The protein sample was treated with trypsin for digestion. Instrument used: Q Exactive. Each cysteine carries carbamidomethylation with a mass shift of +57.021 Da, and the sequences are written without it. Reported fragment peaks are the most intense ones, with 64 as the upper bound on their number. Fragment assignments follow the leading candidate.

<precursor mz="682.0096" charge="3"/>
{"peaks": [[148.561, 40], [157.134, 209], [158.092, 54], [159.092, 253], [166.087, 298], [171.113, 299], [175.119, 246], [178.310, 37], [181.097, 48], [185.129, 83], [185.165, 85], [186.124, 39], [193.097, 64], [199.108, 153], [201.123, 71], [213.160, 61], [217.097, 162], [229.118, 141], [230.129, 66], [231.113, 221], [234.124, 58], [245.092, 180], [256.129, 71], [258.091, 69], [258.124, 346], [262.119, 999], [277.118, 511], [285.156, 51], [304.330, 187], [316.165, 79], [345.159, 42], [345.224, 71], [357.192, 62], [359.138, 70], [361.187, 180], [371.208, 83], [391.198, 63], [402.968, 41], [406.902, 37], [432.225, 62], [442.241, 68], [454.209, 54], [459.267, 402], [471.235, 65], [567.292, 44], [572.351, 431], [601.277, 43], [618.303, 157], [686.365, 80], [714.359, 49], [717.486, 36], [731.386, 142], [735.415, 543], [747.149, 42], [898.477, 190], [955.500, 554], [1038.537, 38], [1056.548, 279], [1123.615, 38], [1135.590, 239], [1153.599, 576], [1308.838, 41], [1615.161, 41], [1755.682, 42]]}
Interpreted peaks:
- y1, 175.119
- y3, 345.224
- y4, 459.267
- y5, 572.351
- y6, 735.415
- y7, 898.477
- y8, 955.500
- y9, 1056.548
- y10, 1153.599
- b2, 262.119
- b3, 361.187
- b5, 618.303
- b6, 731.386
- y1-NH3, 158.092
- y4-NH3, 442.241
- y9-H2O, 1038.537
- y10-H2O, 1135.590
- b2-NH3, 245.092
- b5-NH3, 601.277
- b6-NH3, 714.359
- a2, 234.124
- int(AL-CO), 157.134
- int(GL), 171.113
- int(PT-H2O), 181.097
- int(AL), 185.129
- int(PT), 199.108
- int(WA-CO), 230.129
- int(PTG), 256.129
- int(CP), 258.091
- int(WA), 258.124
- int(LNG), 285.156
- int(ALC), 345.159
- int(VWA), 357.192
- int(CPT), 359.138
- int(WAL), 371.208
- int(YLN), 391.198
- int(NVWA), 471.235
- imm(W), 159.092
Putative peptide: FNVWALCPTGYYLNGLR, very high
Modifications: only the fixed ones | Intensity explained: 75% | Bonds covered: 13 of 16 | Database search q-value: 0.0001 | Residues whose order the peaks leave open: F1-N2, W4-A5, G15-L16